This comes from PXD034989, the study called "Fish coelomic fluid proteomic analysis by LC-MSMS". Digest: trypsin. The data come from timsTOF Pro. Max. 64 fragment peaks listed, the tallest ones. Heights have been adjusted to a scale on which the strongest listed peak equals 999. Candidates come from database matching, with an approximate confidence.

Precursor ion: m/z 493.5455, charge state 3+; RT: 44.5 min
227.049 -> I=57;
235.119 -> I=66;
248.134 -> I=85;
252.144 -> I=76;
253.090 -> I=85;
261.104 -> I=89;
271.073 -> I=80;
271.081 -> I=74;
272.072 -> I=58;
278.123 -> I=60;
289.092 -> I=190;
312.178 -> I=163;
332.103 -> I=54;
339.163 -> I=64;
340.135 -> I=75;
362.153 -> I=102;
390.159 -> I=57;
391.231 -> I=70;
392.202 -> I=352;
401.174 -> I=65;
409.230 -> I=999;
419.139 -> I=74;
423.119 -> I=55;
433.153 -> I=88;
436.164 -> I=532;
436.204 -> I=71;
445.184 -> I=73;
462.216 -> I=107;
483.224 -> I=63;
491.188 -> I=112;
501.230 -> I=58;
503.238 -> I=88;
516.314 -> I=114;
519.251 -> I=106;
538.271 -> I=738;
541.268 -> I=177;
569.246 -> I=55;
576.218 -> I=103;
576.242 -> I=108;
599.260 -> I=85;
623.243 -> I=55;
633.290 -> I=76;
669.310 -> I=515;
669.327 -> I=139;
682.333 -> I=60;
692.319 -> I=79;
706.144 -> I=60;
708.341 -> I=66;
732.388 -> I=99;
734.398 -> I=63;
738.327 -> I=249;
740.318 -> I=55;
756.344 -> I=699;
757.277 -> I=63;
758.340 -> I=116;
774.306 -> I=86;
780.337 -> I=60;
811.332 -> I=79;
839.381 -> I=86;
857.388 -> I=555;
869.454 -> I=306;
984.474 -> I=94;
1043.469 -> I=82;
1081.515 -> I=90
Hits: {"C[Carbamidomethyl]QFWTSMEPHR": "confident"}
Modified residues: carbamidomethylation on C1
Formula: C64H91N19O18S2
Calculated monoisotopic mass: 1477.6231 Da
Mass error: -5.7 ppm
Explained intensity: 58%
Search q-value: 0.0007
Order not fixed by the main ion series: C1-Q2, H10-R11
Matched peaks:
- 312.18: y2
- 409.23: y3
- 538.27: y4
- 669.31: y5
- 756.34: y6
- 857.39: y7
- 1043.47: y8
- 289.09: b2
- 436.16: b3
- 392.20: y3-NH3
- 738.33: y6-H2O
- 839.38: y7-H2O
- 271.08: b2-H2O
- 272.07: b2-NH3
- 419.14: b3-NH3
- 261.10: a2
- 235.12: PH internal